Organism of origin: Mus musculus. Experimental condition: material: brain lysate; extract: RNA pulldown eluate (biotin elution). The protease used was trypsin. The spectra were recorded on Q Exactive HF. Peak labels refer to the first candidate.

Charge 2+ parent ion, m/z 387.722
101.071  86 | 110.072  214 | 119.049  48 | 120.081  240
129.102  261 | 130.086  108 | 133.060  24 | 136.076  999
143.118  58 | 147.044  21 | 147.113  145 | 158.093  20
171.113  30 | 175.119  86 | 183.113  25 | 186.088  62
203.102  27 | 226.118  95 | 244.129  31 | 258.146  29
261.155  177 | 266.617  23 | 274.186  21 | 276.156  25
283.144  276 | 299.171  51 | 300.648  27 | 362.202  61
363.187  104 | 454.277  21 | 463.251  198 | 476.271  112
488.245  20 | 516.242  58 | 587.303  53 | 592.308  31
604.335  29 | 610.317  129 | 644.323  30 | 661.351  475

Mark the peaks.
661.35 is y6, 129.10 is y1-H2O, 147.11 is y1, 610.32 is b6-H2O, 476.27 is y4, 130.09 is y1-NH3, 363.19 is y3, 101.07 is immonium Q, 143.12 is a2, 587.30 is y5-NH3, 299.17 is b3, 644.32 is y6-NH3, 171.11 is b2, 258.15 is y2-H2O, 604.34 is y5, 276.16 is y2

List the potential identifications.
IGQLSEK
Assignment confidence: confident

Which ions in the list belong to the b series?
b2 and b3.

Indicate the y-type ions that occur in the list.
y1, y2, y3, y4, y5 and y6.

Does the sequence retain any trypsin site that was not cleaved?
No missed sites.